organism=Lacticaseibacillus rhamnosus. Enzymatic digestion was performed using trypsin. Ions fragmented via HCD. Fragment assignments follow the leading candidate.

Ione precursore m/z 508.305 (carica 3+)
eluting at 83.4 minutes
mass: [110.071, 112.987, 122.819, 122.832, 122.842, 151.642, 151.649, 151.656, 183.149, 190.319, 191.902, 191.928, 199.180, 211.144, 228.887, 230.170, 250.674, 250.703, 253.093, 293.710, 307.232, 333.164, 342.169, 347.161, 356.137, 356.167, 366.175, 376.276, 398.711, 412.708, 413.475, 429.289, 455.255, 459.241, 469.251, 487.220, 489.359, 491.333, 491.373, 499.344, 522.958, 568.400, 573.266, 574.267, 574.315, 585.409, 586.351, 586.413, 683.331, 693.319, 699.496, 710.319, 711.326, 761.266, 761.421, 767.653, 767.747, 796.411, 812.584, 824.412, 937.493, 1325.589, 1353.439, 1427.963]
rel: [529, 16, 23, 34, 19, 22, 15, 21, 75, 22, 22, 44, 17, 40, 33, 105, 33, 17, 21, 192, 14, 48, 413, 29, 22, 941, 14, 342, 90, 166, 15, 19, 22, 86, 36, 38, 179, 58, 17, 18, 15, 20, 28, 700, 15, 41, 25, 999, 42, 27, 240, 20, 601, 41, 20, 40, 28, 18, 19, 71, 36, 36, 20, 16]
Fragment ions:
586.413  y(3)
356.167  b(4)++
574.267  b(3)
711.326  b(4)
110.071  imm(H)
376.276  y(1)
699.496  y(4)
293.710  y(3)++
489.359  y(2)
412.708  b(5)++
230.170  whole tag
459.241  b(2)
183.149  internal LP-CO
824.412  b(5)
683.331  a(4)
211.144  internal LP
937.493  b(6)
469.251  b(6)++
347.161  b(4)-H2O++
693.319  b(4)-H2O
253.093  internal DH
568.400  y(3)-H2O
812.584  y(5)
796.411  a(5)
574.315  b(8)++
366.175  internal DHI
Shortlist:
1. (+229.16)-NDDHILPLK(+229.16) | 99%
Mods: a TMT 6/10/11-plex tag on the N-terminus and a TMT 6/10/11-plex tag on K9; Chemical formula: C63[13C]8H117N15[15N]2O19; Theoretical neutral mass: 1521.8921 Da; Bond coverage: 7 of 8; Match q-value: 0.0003; Measured neutral mass: 1521.893 Da; Stretches of unproven order: N1-D2